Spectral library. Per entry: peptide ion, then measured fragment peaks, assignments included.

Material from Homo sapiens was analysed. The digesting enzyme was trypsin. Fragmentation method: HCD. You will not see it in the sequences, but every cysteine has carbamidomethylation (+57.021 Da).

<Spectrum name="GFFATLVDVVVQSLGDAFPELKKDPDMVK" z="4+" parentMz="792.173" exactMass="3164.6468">
<peak_mz>101.071 102.068 115.076 120.081 124.080 129.102 133.086 136.076 173.128 177.101 187.144 201.123 205.097 215.103 215.139 228.135 244.093 297.155 307.142 314.172 352.164 413.238 429.237 506.238 589.300 601.651 619.321 650.352 667.345 708.411 718.388 736.389 759.408 808.490 816.915 817.444 832.427 833.419 845.429 901.974 932.492 937.490 945.485 950.497 960.508 991.982 1000.999 1009.520 1031.553 1059.055 1059.541 1101.560 1102.582 1108.590 1128.262 1153.590 1194.639 1215.636 1216.121 1265.165 1299.702 1300.687 1471.788 3217.298</peak_mz>
<abundance>47 48 122 999 56 53 164 128 39 286 41 40 206 47 51 125 46 40 40 141 236 117 53 40 430 42 127 239 38 39 63 38 117 47 114 46 42 38 576 177 119 46 364 55 37 41 235 167 58 266 285 56 55 204 39 56 48 54 42 46 218 104 38 40</abundance>
<ann>"imm. Q" "" "" "imm. F" "" "y1-H2O" "" "" "internal SL-CO" "a2" "internal TL-CO" "internal SL" "b2" "internal VD" "internal TL" "internal VQ" "internal GDA" "" "" "internal VDV" "b3" "internal VDVV" "internal TLVD" "b5-H2O" "y5" "y16+++" "b6-H2O" "y11++" "" "a7" "b7-H2O" "b7" "y13++" "" "y14++" "" "y7" "b8-H2O" "y15++" "y16++" "b9-H2O" "" "y17++" "b9" "y8" "" "y18-NH3++" "y18++" "b10-H2O" "y19++" "" "" "" "y20++" "" "" "" "y22++" "" "y23++" "y11" "" "" ""</ann>
</Spectrum>
P(correct): 99%

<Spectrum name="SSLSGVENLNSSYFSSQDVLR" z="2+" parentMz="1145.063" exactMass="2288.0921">
<peak_mz>120.082 129.103 144.054 164.133 175.120 182.407 201.125 228.135 270.146 284.011 288.155 288.206 324.195 373.176 375.193 387.274 396.192 397.186 414.201 429.241 432.208 454.187 468.247 495.258 502.306 503.288 513.270 531.282 555.288 583.280 619.100 627.990 630.364 632.331 660.318 717.396 757.339 774.378 804.426 843.407 852.422 869.441 870.432 887.448 951.489 1001.494 1002.477 1088.512 1114.560 1136.079 1137.048 1201.591 1288.623 1385.642 1386.653 1402.672 1515.773 1516.754 1603.878 1629.799 1630.777 1631.803 1741.798 1758.833</peak_mz>
<abundance>27 58 35 32 361 35 61 58 95 54 45 201 49 77 62 232 101 48 175 51 93 55 47 107 153 88 232 185 78 90 53 52 171 61 58 424 80 160 999 58 62 60 166 305 729 82 63 60 372 59 102 428 766 106 160 962 307 303 181 295 375 109 83 509</abundance>
<ann>"imm. F" "" "" "" "y1" "" "internal SL" "internal NL" "b3-H2O" "" "b3" "y2" "" "internal SGVE" "b4" "y3" "" "" "b5-H2O" "" "b5" "" "" "" "y4" "a6" "b6-H2O" "b6" "" "" "" "" "y5" "a7" "b7" "y6" "b8-NH3" "b8" "y7" "" "" "b9-H2O" "b9-NH3" "b9" "y8" "b10" "" "b11" "y9" "" "" "y10" "y11" "y12-NH3" "y12-NH3 iso1" "y12" "y13" "" "" "y14" "" "" "y15-NH3" "y15"</ann>
</Spectrum>
P(correct): 99%

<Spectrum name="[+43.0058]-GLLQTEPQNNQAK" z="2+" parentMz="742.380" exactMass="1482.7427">
<peak_mz>110.072 120.081 129.066 129.103 130.087 131.118 136.076 143.119 147.113 152.057 167.056 175.119 186.124 187.144 197.129 199.181 212.103 213.088 214.119 214.153 218.150 225.123 226.119 227.176 230.114 239.096 242.150 244.130 260.104 278.115 299.062 299.208 301.060 325.187 327.203 329.182 337.152 340.162 346.209 359.029 361.027 400.208 454.206 460.252 538.297 557.269 565.241 570.774 574.295 582.264 619.247 636.271 653.297 764.362 765.352 782.378 799.407 910.435 911.434 928.441 1015.488 1029.498 1140.519 1141.522</peak_mz>
<abundance>78 170 30 360 80 59 98 31 155 58 106 114 198 119 64 58 133 79 999 43 74 51 125 28 71 58 242 29 85 33 229 139 128 91 340 28 31 86 30 101 100 70 65 100 61 33 65 27 132 105 52 31 79 29 30 132 737 29 57 74 31 141 31 55</abundance>
<ann>"" "" "" "y1-H2O" "y1-NH3" "" "" "" "y1" "" "" "" "a2" "" "" "internal LL-CO" "internal QT-H2O" "" "b2" "internal LQ-CO" "y2" "" "internal PQ" "internal LL" "internal QT" "" "internal LQ" "" "" "" "" "a3" "" "" "b3" "y3-NH3" "" "internal PQN" "y3" "" "" "y7++" "internal PQNN" "y4" "b5-H2O" "y5-NH3" "" "y10-NH3++" "y5" "internal PQNNQ" "" "" "internal PQNNQA" "" "" "y7-NH3" "y7" "y8-H2O" "" "y8" "" "y9" "y10-NH3" ""</ann>
</Spectrum>
P(correct): 99%